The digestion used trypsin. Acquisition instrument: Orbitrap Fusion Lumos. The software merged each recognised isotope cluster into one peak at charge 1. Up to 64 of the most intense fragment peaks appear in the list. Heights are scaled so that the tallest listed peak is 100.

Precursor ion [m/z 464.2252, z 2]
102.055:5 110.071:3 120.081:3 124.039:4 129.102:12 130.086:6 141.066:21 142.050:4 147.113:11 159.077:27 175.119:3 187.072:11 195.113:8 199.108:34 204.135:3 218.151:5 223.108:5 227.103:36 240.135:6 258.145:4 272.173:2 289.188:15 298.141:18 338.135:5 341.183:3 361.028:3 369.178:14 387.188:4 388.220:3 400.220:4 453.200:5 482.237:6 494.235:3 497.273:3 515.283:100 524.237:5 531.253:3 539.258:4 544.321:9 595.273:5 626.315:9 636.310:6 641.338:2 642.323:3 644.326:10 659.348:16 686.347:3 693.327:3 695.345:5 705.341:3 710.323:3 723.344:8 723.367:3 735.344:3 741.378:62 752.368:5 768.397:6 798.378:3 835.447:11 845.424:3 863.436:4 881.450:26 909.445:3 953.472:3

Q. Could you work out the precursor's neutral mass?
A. 926.436 Da, calculated as (m/z − 1.00728) × 2.

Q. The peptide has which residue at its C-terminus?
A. K = lysine.

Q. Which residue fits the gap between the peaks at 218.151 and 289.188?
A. The step is 71.037; alanine (A) has residue mass 71.037 and matches it.

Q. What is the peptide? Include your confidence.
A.
#1 GEPEPEAAK: firm

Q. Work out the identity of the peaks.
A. 147.11 y1, 218.15 y2, 289.19 y3, 515.28 y5, 258.15 y5^2+, 644.33 y6, 741.38 y7, 187.07 b2, 129.10 y1-H2O, 130.09 y1-NH3, 400.22 y4-H2O, 497.27 y5-H2O, 626.32 y6-H2O, 723.37 y7-H2O, 159.08 a2, 199.11 int(EP-CO), 227.10 int(EP), 298.14 int(PEA), 369.18 int(PEAA), 453.20 int(EPEP), 524.24 int(PEPEA), 595.27 int(PEPEAA), 102.06 E immonium

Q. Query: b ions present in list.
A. b2.

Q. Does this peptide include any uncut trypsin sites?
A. No site was missed.

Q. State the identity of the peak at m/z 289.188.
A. That's y3 at m/z 289.188, in other words the last 3 residues (AAK), charge 1+.

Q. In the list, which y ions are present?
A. y1, y2, y3, y5, y6 and y7.